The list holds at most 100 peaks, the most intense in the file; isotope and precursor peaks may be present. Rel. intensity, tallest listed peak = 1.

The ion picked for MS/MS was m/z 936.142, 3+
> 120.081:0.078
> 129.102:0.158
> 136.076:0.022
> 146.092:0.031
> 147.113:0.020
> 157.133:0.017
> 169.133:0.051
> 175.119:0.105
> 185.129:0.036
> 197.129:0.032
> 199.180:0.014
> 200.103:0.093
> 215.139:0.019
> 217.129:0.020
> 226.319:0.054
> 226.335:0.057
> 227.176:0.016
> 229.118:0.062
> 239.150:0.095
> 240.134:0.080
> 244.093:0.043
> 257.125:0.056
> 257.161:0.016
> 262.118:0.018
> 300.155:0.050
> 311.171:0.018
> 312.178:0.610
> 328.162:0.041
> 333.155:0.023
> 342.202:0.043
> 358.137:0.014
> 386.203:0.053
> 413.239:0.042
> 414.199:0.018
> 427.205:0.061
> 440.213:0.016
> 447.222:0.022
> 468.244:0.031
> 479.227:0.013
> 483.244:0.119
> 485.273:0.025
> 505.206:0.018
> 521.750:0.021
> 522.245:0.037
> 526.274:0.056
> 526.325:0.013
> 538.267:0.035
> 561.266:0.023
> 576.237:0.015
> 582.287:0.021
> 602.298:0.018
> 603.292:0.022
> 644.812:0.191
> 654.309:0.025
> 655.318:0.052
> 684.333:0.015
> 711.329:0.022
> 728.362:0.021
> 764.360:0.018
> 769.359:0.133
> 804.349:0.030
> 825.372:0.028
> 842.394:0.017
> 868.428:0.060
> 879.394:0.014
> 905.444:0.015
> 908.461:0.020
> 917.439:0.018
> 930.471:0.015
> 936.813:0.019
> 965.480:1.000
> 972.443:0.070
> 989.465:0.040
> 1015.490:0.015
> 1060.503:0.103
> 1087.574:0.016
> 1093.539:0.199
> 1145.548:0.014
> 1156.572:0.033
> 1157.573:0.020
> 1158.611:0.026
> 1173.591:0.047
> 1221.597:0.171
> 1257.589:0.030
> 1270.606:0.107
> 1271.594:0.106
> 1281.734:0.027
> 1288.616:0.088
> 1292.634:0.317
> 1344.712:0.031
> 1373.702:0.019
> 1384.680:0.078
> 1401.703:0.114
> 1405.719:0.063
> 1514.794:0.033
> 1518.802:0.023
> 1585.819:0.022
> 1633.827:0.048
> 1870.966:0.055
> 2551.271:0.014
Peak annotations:
- b2-H2O²⁺, 120.081
- int AI-CO, 157.133
- int PV-CO, 169.133
- y1, 175.119
- int AI, 185.129
- int PV, 197.129
- int LI-CO, 199.180
- int AQ, 200.103
- int LI, 227.176
- int EV, 229.118
- b2-H2O, 239.150
- b2-NH3, 240.134
- int NE, 244.093
- int QQ, 257.125
- b2, 257.161
- int NF, 262.118
- int AID, 300.155
- int PVN, 311.171
- y2, 312.178
- y5²⁺, 328.162
- int NFA, 333.155
- int IDL, 342.202
- int NEN, 358.137
- b3, 386.203
- int AIDL, 413.239
- y3, 427.205
- int PVNE, 440.213
- int FAID, 447.222
- b4-NH3, 468.244
- y8²⁺, 483.244
- b4, 485.273
- int NENF, 505.206
- b9-H2O²⁺, 521.750
- b9-NH3²⁺, 522.245
- y4, 526.274
- y9-H2O²⁺, 538.267
- b5-NH3, 582.287
- y10-H2O²⁺, 602.298
- b11²⁺, 644.812
- int PVNEVD, 654.309
- y5, 655.318
- b6-NH3, 711.329
- b6, 728.362
- y6, 769.359
- b7-NH3, 825.372
- b7, 842.394
- y7, 868.428
- precursor-NH3³⁺, 930.471
- y8, 965.480
- b8-NH3, 972.443
- b8, 989.465
- b9, 1060.503
- y9, 1093.539
- b10-NH3, 1156.572
- b10-NH3+i, 1157.573
- b10, 1173.591
- y10, 1221.597
- b11-H2O, 1270.606
- b11-NH3, 1271.594
- b11, 1288.616
- y11, 1292.634
- a12, 1373.702
- b12-NH3, 1384.680
- b12, 1401.703
- y12, 1405.719
- b13, 1514.794
- y13, 1518.802
- b14, 1585.819
- y14, 1633.827
Peptide: QKEVNENFAIDLIAQQPVNEVDHR (almost certain)
Modifications: none | Formula: C121H192N36O41 | Theoretical neutral mass: 2805.4046 Da | Matched intensity: 86% | Species: Rattus norvegicus | Precursor neutral mass: 2805.404 Da

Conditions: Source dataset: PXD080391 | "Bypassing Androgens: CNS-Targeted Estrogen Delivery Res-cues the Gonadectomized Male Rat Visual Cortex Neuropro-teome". The biological source of the sample is Rattus norvegicus. Visual cortex homogenized in 8 M urea, reduced, alkylated, trypsin digested, C18 cleanup; nanoLC on PepMap Neo C18 with Orbitrap Exploris 480, positive mode, DDA (90 min gradient) and DIA (60 min, variable 8 m/z windows). Protein cleavage by trypsin. The mass spectrometer was Orbitrap Exploris 480.